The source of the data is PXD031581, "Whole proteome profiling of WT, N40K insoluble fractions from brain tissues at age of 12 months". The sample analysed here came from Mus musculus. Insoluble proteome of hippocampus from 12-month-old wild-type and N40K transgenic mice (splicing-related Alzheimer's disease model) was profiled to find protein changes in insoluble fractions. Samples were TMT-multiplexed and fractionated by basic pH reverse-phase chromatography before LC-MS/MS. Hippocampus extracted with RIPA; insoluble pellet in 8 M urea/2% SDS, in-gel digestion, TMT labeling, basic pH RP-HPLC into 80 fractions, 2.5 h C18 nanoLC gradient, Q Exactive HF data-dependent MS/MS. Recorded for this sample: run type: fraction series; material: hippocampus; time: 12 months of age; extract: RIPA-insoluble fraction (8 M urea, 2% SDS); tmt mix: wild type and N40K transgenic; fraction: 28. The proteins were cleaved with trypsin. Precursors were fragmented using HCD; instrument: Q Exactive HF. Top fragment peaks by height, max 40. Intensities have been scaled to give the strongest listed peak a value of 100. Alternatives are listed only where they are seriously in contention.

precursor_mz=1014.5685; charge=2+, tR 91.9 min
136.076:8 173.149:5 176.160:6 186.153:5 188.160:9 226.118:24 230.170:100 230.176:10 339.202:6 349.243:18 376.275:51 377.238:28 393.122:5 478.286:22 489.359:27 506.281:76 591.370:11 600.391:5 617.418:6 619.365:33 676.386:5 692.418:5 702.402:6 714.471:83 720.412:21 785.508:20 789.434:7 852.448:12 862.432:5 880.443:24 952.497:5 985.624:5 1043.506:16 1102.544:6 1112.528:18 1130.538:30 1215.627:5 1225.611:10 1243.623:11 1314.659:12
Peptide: [TMT6plex]-FELTC[Carbamidomethyl]YSLAPQIK[TMT6plex] (very strong, 99%)
PTMs: a TMT 6/10/11-plex tag on the N-terminus, carbamidomethylation on C5 and a TMT 6/10/11-plex tag on K13 | Elemental formula: C88[13C]8H152N18[15N]2O25S | Share of listed intensity explained: 93% | Bonds covered: 12 of 12 | Order not fixed by the main ion series: none
Marked peaks: imm. Y (136.076); int(PQ) (226.118); intact tag (230.170); int(PQI) (339.202); a1 (349.243); y1 (376.275); b1 (377.238); a2 (478.286); y2 (489.359); b2 (506.281); a3 (591.370); y3-NH3 (600.391); y3 (617.418); b3 (619.365); a4 (692.418); b4-H2O (702.402); y4 (714.471); b4 (720.412); y5 (785.508); a5 (852.448); b5-H2O (862.432); b5 (880.443); y7 (985.624); b6 (1043.506); a7 (1102.544); b7-H2O (1112.528); b7 (1130.538); a8 (1215.627); b8-H2O (1225.611); b8 (1243.623); b9 (1314.659)